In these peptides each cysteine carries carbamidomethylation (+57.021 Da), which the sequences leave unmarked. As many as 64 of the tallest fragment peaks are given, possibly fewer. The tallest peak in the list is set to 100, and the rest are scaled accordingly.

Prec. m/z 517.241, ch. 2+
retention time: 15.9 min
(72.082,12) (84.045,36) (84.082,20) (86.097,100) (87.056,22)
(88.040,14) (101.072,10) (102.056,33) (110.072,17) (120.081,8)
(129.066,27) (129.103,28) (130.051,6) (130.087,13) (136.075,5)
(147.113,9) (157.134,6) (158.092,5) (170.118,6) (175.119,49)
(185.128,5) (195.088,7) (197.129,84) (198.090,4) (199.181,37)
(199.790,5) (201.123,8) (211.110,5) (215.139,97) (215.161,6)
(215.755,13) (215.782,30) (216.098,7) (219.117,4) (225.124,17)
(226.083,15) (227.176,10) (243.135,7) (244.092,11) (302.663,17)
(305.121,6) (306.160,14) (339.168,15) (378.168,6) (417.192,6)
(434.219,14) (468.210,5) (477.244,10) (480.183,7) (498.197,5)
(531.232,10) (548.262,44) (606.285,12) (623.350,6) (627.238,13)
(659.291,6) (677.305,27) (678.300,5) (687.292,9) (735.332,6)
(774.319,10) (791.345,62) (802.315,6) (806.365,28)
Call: EINENQMR [firm]
Formula: C40H68N14O16S; Monoisotopic mass: 1032.4658 Da; Intensity explained: 54%; Cleavages seen: 6 of 7; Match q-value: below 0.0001; Protein's organism: Echinococcus multilocularis
Peak annotations: 175.119 y1 +R, 306.160 y2 +M, 434.219 y3 +Q, 548.262 y4 +N, 677.305 y5 +E, 791.345 y6 +N, 243.135 b2 +EI, 158.092 y1-NH3, 417.192 y3-NH3, 531.232 y4-NH3, 659.291 y5-H2O, 774.319 y6-NH3, 225.124 b2-H2O, 339.168 b3-H2O, 468.210 b4-H2O, 102.056 a1, 215.139 a2, 216.098 int NE-CO, 226.083 int NE-H2O, 244.092 int NE, 84.045 E-H2O immonium, 86.097 L/I immonium, 87.056 N immonium, 101.072 Q immonium

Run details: Organism: Echinococcus multilocularis. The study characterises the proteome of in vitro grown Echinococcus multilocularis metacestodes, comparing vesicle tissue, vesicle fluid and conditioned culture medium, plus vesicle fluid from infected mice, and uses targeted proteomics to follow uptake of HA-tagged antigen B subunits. The sample: material: metacestode vesicle tissue; method: nanoLC C18, Q Exactive, data-dependent label-free. Protease for the digest: trypsin. Tandem mass spectra were obtained by HCD.